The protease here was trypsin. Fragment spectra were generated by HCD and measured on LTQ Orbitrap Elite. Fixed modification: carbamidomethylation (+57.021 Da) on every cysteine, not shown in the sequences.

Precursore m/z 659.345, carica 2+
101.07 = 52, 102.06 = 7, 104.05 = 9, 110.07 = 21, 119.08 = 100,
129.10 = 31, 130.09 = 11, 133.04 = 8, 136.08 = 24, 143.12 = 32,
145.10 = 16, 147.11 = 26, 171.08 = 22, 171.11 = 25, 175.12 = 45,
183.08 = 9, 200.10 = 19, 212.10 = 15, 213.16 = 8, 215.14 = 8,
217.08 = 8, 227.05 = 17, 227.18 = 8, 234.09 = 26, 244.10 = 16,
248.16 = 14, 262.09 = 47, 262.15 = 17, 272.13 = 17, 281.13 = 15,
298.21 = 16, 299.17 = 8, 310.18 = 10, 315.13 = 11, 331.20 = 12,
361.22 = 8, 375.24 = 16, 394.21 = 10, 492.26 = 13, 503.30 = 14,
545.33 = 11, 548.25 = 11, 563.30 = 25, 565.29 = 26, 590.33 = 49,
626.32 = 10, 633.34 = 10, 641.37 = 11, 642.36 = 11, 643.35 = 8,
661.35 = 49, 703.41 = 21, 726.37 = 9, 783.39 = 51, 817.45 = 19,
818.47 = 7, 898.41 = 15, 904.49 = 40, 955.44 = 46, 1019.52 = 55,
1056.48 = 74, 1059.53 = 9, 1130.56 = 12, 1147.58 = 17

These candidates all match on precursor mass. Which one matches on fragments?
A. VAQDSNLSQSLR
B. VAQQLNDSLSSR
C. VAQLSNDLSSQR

A
Matches among the b and y ions: 11 for A, 6 for B and 6 for C.

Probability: 0.99
Fragment annotation: y(9) = 1019.52, immonium Q = 101.07, y(5) = 590.33, y(1) = 175.12, y(8) = 904.49, a(2) = 143.12, y(10)-H2O^2+ = 565.29, b(2) = 171.11, y(6) = 703.41, y(7) = 817.45, y(10) = 1147.58, y(3) = 375.24, y(4) = 503.30, y(10)-NH3 = 1130.56, AQD internal = 315.13, b(3) = 299.17